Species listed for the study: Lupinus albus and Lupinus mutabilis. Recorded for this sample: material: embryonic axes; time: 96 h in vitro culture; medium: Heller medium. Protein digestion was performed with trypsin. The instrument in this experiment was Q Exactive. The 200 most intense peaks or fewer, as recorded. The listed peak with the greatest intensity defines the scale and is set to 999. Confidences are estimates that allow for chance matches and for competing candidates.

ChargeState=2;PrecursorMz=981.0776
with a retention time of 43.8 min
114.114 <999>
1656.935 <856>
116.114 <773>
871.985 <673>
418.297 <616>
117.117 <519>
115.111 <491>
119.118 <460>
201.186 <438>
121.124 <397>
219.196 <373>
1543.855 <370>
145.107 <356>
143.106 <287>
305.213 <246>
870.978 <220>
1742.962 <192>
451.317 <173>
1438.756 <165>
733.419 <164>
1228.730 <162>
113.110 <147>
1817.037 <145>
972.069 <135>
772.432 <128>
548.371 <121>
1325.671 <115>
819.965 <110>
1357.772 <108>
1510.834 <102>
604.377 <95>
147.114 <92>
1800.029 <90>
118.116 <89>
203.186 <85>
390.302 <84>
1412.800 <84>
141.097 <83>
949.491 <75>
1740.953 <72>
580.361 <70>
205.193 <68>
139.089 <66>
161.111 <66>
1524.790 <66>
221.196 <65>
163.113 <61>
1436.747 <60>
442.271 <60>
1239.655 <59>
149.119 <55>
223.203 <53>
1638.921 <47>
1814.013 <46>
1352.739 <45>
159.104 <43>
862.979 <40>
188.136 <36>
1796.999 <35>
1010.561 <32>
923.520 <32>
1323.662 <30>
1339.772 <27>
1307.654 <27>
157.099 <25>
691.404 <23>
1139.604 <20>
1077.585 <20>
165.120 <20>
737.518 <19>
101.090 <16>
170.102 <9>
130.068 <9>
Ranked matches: {"[iTRAQ8plex]-IWESEK[iTRAQ8plex]EK[iTRAQ8plex]": 0.99}
Modifications: an iTRAQ 8-plex tag on the N-terminus, an iTRAQ 8-plex tag on K6 and an iTRAQ 8-plex tag on K8; Elemental formula: C68[13C]21H145N20[15N]3O25; Precursor mass error: +0.5 ppm; Bonds covered: 6 of 7; Neutral mass: 1960.141 Da; Stretches of unproven order: S4-E5
Matched peaks: 113.110 tag reporter | 114.114 tag reporter | 115.111 tag reporter | 116.114 tag reporter | 117.117 tag reporter | 118.116 tag reporter | 119.118 tag reporter | 305.213 whole tag | 390.302 a1 | 418.297 b1 | 451.317 y1 | 580.361 y2 | 604.377 b2 | 691.404 b6++ | 733.419 b3 | 772.432 y7++ | 949.491 b5 | 972.069 precursor-H2O++ | 1228.730 y5 | 1339.772 y6-H2O | 1357.772 y6 | 1510.834 b7 | 1543.855 y7